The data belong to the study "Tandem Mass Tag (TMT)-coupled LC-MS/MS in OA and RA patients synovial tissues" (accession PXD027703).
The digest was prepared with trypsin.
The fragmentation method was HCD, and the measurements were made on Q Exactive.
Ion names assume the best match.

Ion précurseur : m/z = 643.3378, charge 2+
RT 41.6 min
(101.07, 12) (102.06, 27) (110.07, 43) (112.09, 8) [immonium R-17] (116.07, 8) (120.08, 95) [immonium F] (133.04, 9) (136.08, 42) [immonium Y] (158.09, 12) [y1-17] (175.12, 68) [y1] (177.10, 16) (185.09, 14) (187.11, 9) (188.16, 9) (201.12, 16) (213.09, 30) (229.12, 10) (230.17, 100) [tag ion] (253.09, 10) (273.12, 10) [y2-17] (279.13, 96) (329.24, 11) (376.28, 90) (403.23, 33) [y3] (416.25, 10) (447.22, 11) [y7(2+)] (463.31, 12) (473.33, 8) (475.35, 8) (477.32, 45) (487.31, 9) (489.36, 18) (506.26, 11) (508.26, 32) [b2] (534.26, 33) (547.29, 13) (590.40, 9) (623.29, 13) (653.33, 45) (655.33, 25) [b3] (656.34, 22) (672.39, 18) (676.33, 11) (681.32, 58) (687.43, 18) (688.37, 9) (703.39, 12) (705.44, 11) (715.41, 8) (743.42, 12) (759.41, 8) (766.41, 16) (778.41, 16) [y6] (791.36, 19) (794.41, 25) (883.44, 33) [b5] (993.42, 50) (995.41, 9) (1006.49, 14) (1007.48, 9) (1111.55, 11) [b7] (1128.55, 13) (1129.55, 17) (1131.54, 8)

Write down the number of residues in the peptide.
Number of residues: 8.

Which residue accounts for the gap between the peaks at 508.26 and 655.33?
The step is 147.07; phenylalanine (F) has residue mass 147.07 and matches it.

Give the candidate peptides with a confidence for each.
[TMT6plex]-YDFIDLDR
Conf.: 98%

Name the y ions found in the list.
y1, y3, y6 and y7.